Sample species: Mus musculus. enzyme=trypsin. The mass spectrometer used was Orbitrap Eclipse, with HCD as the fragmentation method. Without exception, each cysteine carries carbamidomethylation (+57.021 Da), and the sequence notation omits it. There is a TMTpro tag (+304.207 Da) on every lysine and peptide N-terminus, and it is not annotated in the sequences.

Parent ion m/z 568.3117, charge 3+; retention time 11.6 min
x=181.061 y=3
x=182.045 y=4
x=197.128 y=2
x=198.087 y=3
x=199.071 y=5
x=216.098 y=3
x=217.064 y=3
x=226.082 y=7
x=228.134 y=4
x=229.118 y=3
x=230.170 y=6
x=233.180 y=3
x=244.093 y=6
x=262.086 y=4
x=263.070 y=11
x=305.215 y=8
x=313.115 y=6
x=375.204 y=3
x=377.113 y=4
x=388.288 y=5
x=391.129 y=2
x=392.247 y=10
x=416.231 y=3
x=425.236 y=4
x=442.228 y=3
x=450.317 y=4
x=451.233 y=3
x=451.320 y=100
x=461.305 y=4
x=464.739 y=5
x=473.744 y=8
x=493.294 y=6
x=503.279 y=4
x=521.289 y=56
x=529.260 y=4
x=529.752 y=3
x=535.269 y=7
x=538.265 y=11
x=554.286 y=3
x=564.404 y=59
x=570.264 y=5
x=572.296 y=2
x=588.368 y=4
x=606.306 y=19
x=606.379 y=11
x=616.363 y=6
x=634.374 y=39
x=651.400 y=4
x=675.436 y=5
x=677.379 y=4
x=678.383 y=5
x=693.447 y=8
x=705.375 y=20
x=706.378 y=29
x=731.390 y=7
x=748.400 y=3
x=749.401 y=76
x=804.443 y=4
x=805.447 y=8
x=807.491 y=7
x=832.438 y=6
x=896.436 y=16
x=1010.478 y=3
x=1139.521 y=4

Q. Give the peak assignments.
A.
451.320  y1 +K
564.404  y2 +I
693.447  y3 +E
807.491  y4 +N
392.247  b1 +S
521.289  b2 +E
634.374  b3 +I
749.401  b4 +D
896.436  b5 +M(+15.99)
1010.478  b6 +N
1139.521  b7 +E
675.436  y3-H2O
503.279  b2-H2O
616.363  b3-H2O
731.390  b4-H2O
832.438  b5-CH4SO
493.294  a2
606.379  a3
216.098  NE-CO internal
226.082  NE-H2O internal
229.118  ID internal
244.093  NE internal
262.086  M(+15.99)N internal
263.070  DM(+15.99) internal
377.113  DM(+15.99)N internal
391.129  M(+15.99)NE internal
305.215  tag ion

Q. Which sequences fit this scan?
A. SEIDM(+15.99)NEIK - 0.99

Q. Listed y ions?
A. y1, y2, y3 and y4.

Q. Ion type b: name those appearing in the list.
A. b1, b2, b3, b4, b5, b6 and b7.